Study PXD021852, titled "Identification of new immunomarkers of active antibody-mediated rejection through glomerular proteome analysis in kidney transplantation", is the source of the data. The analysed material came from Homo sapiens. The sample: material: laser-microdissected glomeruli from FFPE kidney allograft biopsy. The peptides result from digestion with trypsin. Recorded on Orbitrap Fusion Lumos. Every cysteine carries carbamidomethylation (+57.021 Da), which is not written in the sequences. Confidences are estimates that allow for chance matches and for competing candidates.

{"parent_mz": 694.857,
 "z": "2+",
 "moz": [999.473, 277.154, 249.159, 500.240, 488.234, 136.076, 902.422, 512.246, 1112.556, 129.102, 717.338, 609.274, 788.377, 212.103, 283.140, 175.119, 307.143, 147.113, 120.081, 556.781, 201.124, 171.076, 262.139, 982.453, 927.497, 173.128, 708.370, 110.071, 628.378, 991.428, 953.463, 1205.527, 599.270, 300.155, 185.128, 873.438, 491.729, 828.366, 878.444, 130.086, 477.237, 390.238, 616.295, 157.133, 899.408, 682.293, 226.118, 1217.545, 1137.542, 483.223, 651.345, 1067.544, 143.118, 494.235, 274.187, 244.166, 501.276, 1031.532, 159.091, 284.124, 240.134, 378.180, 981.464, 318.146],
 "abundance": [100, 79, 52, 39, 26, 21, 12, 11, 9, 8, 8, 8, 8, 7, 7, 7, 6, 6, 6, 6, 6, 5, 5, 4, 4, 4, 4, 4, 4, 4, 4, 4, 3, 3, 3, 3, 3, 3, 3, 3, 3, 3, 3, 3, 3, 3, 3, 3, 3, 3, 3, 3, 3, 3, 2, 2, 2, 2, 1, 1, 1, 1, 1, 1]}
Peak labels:
* 147.113 = y1
* 262.139 = y2
* 488.234 = y4
* 616.295 = y5
* 717.338 = y6
* 788.377 = y7
* 902.422 = y8
* 999.473 = y9
* 500.240 = y9(2+)
* 1112.556 = y10
* 556.781 = y10(2+)
* 277.154 = b2
* 390.238 = b3
* 129.102 = y1-18
* 130.086 = y1-17
* 599.270 = y5-17
* 981.464 = y9-18
* 982.453 = y9-17
* 491.729 = y9-17(2+)
* 249.159 = a2
* 212.103 = internal PN
* 226.118 = internal QP
* 283.140 = internal PNA
* 512.246 = internal PNATQ
* 136.076 = imm. Y
Putative peptide: YLIPNATQPES(+27.99)K (good)
PTMs: formylation on S11 | Elemental formula: C62H97N15O21 | Theoretical neutral mass: 1387.6983 Da | Cleavages seen: 9 of 11 | Protein: 14-3-3 protein beta/alpha (YWHAB, P31946) | Protein positions: 106-117 | Organism: Homo sapiens